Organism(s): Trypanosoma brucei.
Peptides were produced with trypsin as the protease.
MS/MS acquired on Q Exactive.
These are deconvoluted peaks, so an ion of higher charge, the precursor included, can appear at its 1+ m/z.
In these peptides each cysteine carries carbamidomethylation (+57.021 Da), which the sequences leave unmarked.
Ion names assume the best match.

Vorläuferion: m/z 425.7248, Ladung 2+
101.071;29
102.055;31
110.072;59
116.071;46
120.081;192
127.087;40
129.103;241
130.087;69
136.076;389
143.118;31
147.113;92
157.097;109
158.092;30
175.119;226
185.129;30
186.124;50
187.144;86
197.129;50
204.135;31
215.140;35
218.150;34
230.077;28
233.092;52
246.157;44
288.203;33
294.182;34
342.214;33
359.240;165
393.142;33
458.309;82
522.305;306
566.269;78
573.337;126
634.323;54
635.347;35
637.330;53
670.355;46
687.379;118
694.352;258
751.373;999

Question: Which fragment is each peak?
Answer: 129.103 is a2, 136.076 is immonium Y, 157.097 is b2, 158.092 is y1-NH3, 175.119 is y1, 185.129 is internal-LA, 186.124 is a3, 230.077 is internal-GGD, 246.157 is y2, 342.214 is y3-NH3, 359.240 is y3, 393.142 is internal-GGDY, 522.305 is y4, 637.330 is y5, 694.352 is y6, 751.373 is y7

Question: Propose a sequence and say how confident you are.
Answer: VGGDYLAR
Reliability: 99%

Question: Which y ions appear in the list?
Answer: y1, y2, y3, y4, y5, y6 and y7.